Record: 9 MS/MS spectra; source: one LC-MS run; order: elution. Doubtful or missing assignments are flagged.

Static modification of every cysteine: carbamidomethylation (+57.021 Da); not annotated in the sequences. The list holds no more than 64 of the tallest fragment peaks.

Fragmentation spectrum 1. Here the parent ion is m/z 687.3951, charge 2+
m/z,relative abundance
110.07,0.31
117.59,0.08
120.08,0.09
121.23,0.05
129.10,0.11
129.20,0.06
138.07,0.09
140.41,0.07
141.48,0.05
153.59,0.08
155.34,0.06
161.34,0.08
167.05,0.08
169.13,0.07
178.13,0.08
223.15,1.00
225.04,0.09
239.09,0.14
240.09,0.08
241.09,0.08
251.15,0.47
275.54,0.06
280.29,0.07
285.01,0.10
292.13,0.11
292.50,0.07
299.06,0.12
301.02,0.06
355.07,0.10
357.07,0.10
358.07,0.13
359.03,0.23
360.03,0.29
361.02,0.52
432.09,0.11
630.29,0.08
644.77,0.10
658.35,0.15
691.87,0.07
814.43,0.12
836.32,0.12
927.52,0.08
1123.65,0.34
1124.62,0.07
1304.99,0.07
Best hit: HIPVIGVGGPVGSGK
Probability: 0.90
Calculated mass: 1372.7827 Da; Precursor mass error: -5.1 ppm; Taxon: Nitrospira moscoviensis
Ion assignments: 110.07 immonium H, 129.10 y1-H2O, 223.15 a2, 251.15 b2, 658.35 y8, 814.43 y10, 927.52 y11, 1123.65 y13

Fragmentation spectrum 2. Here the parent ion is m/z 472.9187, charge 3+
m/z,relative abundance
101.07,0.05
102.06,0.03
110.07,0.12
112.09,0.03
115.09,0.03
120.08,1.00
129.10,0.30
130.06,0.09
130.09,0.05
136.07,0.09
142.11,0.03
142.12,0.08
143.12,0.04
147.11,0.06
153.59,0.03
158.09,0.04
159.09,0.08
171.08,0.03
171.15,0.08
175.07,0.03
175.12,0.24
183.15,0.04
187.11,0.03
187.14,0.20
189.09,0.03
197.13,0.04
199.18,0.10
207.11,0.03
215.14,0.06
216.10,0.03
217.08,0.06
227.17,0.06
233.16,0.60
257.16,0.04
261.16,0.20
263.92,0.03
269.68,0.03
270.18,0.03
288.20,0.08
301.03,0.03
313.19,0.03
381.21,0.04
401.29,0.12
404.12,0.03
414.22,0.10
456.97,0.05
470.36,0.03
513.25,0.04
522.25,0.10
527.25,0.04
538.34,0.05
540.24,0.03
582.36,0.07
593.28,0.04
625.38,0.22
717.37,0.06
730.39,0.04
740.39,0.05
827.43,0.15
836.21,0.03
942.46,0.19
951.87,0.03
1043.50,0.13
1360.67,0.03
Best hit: LFLTDSDSHLIR
Probability: 0.99
Calculated mass: 1415.7409 Da; Precursor mass error: -4.7 ppm; Taxon: Nitrospira moscoviensis
Ion assignments: 110.07 immonium H, 112.09 immonium R-NH3, 120.08 immonium F, 158.09 y1-NH3, 175.12 y1, 187.14 internal-LT-CO, 189.09 internal-TD-CO, 197.13 internal-LT-H2O, 199.18 internal-LI-CO, 215.14 internal-LT, 217.08 internal-TD, 227.17 internal-LI, 233.16 a2, 261.16 b2, 269.68 y4^2, 288.20 y2, 313.19 y5^2, 401.29 y3, 414.22 y7^2, 513.25 y9-H2O^2, 522.25 y9^2, 538.34 y4, 625.38 y5, 740.39 y6, 827.43 y7, 942.46 y8, 1043.50 y9

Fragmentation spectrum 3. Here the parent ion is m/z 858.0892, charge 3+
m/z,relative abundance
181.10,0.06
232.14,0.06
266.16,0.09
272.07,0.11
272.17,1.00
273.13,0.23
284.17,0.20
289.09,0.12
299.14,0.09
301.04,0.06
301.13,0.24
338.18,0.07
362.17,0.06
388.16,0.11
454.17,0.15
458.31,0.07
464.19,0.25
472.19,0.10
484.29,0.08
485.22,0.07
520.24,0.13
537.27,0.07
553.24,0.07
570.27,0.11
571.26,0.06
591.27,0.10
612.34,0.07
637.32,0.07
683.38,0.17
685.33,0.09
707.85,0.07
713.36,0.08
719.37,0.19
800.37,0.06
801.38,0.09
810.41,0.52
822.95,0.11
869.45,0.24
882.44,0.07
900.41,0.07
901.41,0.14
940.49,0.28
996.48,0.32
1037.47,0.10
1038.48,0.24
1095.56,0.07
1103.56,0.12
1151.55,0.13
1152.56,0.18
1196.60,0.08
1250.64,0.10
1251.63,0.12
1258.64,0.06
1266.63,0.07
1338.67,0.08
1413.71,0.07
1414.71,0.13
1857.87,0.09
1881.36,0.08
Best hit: QCVTVKPTYSAAYYAWAQSLHK
Probability: 0.90
Calculated mass: 2571.2580 Da; Precursor mass error: -4.8 ppm; Taxon: Nitrospira moscoviensis
Ion assignments: 266.16 y2-H2O, 272.07 b2-NH3, 284.17 y2, 289.09 b2, 338.18 internal-SLH, 388.16 b3, 472.19 b4-NH3, 484.29 y4, 570.27 b5-H2O, 571.26 b5-NH3, 591.27 internal-PTYSAA, 612.34 y5, 683.38 y6, 869.45 y7, 940.49 y8, 1103.56 y9, 1266.63 y10

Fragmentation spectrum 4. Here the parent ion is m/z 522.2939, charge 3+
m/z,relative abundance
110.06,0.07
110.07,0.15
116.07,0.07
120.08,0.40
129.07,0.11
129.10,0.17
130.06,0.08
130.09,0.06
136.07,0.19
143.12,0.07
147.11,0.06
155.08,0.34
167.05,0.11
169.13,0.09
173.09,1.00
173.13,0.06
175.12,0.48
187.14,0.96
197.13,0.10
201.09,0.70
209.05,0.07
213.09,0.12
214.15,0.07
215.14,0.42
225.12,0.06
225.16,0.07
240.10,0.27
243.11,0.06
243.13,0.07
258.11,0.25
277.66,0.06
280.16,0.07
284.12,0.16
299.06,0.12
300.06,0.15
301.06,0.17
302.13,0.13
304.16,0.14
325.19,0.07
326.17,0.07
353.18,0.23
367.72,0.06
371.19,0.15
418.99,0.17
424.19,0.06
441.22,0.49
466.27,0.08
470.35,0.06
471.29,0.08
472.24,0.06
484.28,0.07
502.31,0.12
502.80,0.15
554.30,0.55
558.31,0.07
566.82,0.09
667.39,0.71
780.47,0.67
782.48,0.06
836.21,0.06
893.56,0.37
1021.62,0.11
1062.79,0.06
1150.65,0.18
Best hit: AETLEQLLLLHER
Probability: 0.99
Calculated mass: 1563.8621 Da; Precursor mass error: -1.4 ppm; Taxon: Nitrospira moscoviensis
Ion assignments: 110.07 immonium H, 173.09 a2, 175.12 y1, 187.14 internal-TL-CO, 197.13 internal-TL-H2O, 201.09 b2, 215.14 internal-TL, 225.12 internal-LE-H2O, 240.10 internal-EQ-H2O, 243.13 internal-LE, 258.11 internal-EQ, 277.66 y4^2, 284.12 b3-H2O, 302.13 b3, 304.16 y2, 353.18 internal-LEQ-H2O, 371.19 internal-LEQ, 424.19 y3-NH3, 441.22 y3, 472.24 internal-TLEQ, 484.28 internal-LEQL, 502.31 y8-H2O^2, 502.80 y8-NH3^2, 554.30 y4, 566.82 y9-H2O^2, 667.39 y5, 780.47 y6, 893.56 y7, 1021.62 y8, 1150.65 y9

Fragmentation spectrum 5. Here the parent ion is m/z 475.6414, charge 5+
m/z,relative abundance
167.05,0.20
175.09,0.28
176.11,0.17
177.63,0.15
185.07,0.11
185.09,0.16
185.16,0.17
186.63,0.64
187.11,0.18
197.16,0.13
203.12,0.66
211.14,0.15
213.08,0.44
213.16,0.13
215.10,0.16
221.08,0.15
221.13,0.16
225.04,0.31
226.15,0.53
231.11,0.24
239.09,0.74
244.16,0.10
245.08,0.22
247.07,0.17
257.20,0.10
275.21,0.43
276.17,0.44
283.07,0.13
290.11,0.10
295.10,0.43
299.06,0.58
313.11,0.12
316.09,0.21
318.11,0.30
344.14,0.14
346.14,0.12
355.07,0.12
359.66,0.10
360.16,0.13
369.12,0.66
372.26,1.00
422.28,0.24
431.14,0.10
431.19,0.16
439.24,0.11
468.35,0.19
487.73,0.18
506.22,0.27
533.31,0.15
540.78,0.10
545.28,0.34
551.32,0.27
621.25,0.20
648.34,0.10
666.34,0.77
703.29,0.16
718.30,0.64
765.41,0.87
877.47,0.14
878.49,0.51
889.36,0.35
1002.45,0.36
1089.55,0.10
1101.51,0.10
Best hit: FTDMHAWIVALPDFKDDPKK
Probability: 0.90
Calculated mass: 2373.1827 Da; Precursor mass error: -5.1 ppm; Taxon: Nitrospira moscoviensis
Ion assignments: 186.63 y3^2, 221.13 a2, 231.11 b2-H2O, 257.20 y2-H2O, 275.21 y2, 346.14 b3-H2O, 360.16 internal-PDF, 372.26 y3, 439.24 y7^2, 506.22 internal-DFKD, 545.28 y9^2, 703.29 b6, 718.30 internal-PDFKDD, 877.47 y7, 889.36 b7, 1002.45 b8, 1089.55 y9, 1101.51 b9
Another precursor seems to contribute: VM(ox)DWLVDEFKK, charge 3, m/z 475.91; its peaks: 422.28 y3, 551.32 y4, 666.34 y5, 765.41 y6, 878.49 y7

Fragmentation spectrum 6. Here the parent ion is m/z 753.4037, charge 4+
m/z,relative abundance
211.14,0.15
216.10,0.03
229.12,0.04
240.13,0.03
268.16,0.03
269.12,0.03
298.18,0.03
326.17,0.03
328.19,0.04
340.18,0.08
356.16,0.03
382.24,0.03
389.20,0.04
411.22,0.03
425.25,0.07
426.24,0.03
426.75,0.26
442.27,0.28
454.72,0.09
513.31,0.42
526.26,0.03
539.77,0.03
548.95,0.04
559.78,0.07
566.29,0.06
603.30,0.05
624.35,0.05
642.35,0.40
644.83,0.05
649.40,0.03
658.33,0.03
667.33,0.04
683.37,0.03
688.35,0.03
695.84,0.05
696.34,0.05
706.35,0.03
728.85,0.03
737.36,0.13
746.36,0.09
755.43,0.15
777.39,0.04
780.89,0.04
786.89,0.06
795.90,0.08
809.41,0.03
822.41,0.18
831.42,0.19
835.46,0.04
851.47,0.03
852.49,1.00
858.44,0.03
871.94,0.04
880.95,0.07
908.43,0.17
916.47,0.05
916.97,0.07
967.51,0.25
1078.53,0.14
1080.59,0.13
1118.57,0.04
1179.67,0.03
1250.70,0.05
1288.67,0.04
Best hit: AVPVKDHEAMPLSQGTVAVLDPLEAPLGR
Probability: 0.99
Calculated mass: 3009.5957 Da; Precursor mass error: -3.3 ppm; Taxon: Nitrospira moscoviensis
Ion assignments: 211.14 internal-PL, 216.10 internal-SQ, 229.12 internal-LD, 268.16 b3, 298.18 internal-PLS, 326.17 internal-LDP, 328.19 internal-VLD, 340.18 internal-PLE, 411.22 internal-PLEA, 425.25 y4-NH3, 426.75 y8^2, 442.27 y4, 513.31 y5, 539.77 b10^2, 624.35 y6-H2O, 642.35 y6, 644.83 b12^2, 688.35 b13^2, 755.43 y7, 780.89 b15^2, 822.41 b16-H2O^2, 831.42 b16^2, 835.46 y8-NH3, 852.49 y8, 858.44 b8-H2O, 871.94 b17-H2O^2, 880.95 b17^2, 916.47 b18^2, 916.97 b18^2 iso1, 967.51 y9, 1078.53 b10, 1179.67 y11, 1250.70 y12, 1288.67 b12

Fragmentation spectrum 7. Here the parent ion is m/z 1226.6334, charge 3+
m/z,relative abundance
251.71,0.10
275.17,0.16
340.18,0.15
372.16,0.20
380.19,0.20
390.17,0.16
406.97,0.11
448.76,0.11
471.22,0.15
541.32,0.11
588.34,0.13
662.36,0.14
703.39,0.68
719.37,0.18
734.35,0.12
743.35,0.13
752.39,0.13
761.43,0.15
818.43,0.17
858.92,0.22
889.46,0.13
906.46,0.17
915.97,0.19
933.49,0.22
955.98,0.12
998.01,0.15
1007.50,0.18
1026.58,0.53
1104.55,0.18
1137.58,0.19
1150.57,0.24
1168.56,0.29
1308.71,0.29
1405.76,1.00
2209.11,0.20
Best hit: ELM(ox)VQVHDTVPHTVNIVTAGNPPGQPIEVALEAGK isolated at M+1
Probability: 0.60
Ion assignments: 275.17 y3, 340.18 internal-PIE, 372.16 b3-H2O, 380.19 internal-PPGQ, 390.17 b3, 471.22 b4-H2O, 588.34 y6, 662.36 internal-PHTVNI, 703.39 y14^2, 743.35 b13-H2O^2, 858.92 b15^2, 906.46 b16-H2O^2, 915.97 y19-NH3^2, 955.98 b17-H2O^2, 1026.58 y10, 1150.57 b10-H2O, 1168.56 b10, 1308.71 y13, 1405.76 y14

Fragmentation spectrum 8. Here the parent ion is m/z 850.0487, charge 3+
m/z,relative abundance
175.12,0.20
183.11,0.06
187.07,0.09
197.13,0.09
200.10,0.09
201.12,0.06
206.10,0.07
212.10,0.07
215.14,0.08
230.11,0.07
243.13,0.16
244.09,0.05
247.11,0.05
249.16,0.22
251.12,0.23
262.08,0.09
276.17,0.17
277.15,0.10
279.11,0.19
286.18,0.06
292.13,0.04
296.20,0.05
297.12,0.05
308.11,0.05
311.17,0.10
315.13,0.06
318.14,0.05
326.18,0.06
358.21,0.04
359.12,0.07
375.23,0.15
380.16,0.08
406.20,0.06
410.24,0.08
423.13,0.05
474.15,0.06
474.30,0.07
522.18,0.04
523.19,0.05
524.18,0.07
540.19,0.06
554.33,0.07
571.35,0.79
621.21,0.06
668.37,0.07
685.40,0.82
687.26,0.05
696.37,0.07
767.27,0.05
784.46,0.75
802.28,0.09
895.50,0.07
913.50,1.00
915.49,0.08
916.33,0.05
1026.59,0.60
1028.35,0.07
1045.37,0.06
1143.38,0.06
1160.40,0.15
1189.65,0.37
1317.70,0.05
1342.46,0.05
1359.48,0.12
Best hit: MFTCFDNEDAQYLEVNPVVTR
Probability: 0.99
Calculated mass: 2547.1410 Da; Precursor mass error: -6.6 ppm; Taxon: Nitrospira moscoviensis
Ion assignments: 175.12 y1, 183.11 internal-VT-H2O, 187.07 internal-DA, 197.13 internal-PV, 200.10 internal-AQ, 201.12 internal-VT, 212.10 internal-NP, 215.14 internal-LE-CO, 243.13 internal-LE, 244.09 internal-NE, 249.16 internal-YL-CO, 251.12 a2, 262.08 internal-TC, 276.17 y2, 277.15 internal-YL, 279.11 b2, 286.18 y5^2, 292.13 internal-QY, 296.20 internal-PVV, 308.11 internal-CF, 311.17 internal-VNP, 315.13 internal-DAQ, 358.21 y3-NH3, 359.12 internal-DNE, 375.23 y3, 380.16 b3, 406.20 internal-YLE, 410.24 internal-VNPV, 423.13 internal-CFD, 474.15 internal-DNED, 474.30 y4, 522.18 b4-H2O, 524.18 internal-TCFD, 540.19 b4, 554.33 y5-NH3, 571.35 y5, 668.37 y6-NH3, 685.40 y6, 687.26 b5, 784.46 y7, 802.28 b6, 895.50 y8-H2O, 913.50 y8, 916.33 b7, 1026.59 y9, 1028.35 b8-NH3, 1045.37 b8, 1143.38 b9-NH3, 1160.40 b9, 1189.65 y10, 1317.70 y11, 1342.46 b11-NH3, 1359.48 b11

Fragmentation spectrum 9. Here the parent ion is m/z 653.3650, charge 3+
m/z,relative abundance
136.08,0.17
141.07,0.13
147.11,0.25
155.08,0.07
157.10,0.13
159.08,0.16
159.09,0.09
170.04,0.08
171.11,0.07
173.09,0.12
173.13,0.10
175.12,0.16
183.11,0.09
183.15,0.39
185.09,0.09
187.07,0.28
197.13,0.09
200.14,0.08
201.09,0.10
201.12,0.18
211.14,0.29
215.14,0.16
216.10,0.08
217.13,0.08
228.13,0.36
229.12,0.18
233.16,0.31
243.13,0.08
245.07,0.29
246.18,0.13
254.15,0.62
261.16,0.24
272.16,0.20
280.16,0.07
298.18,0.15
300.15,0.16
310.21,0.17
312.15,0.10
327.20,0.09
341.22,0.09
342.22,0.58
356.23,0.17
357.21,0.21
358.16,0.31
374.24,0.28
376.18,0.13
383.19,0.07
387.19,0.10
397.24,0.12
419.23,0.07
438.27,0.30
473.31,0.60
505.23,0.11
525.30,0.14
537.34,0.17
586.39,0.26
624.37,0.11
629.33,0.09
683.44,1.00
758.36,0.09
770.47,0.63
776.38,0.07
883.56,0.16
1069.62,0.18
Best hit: GTLFLDEIGEISPIVQVK
Probability: 0.99
Calculated mass: 1957.0772 Da; Precursor mass error: -2.1 ppm; Taxon: Nitrospira moscoviensis
Ion assignments: 141.07 b2-H2O, 147.11 y1, 157.10 internal-SP-CO, 159.08 b2, 171.11 internal-IG, 173.13 internal-IS-CO, 183.11 internal-IS-H2O, 183.15 internal-PI-CO, 185.09 internal-SP, 187.07 internal-GE, 197.13 internal-TL-H2O, 200.14 internal-VQ-CO, 201.12 internal-IS, 211.14 internal-PI, 215.14 internal-TL, 228.13 internal-VQ, 229.12 internal-LD, 233.16 internal-LF-CO, 243.13 internal-EI, 245.07 internal-DE, 246.18 y2, 254.15 b3-H2O, 261.16 internal-LF, 272.16 b3, 280.16 internal-ISP-H2O, 298.18 internal-ISP, 300.15 internal-EIG, 310.21 internal-PIV, 327.20 internal-VQV, 341.22 internal-IVQ, 342.22 y6^2, 356.23 y3-H2O, 357.21 y3-NH3, 358.16 internal-LDE, 374.24 y3, 376.18 internal-FLD, 387.19 internal-GEIS, 397.24 internal-SPIV, 419.23 b4, 438.27 internal-PIVQ, 473.31 y4, 505.23 internal-FLDE, 537.34 internal-PIVQV, 586.39 y5, 629.33 b6-H2O, 683.44 y6, 758.36 b7-H2O, 770.47 y7, 776.38 b7, 883.56 y8, 1069.62 y10

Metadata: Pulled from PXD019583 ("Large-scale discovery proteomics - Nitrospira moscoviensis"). This sample is of Nitrospira moscoviensis origin. The sample was digested using trypsin. Instrument for these spectra: Q Exactive.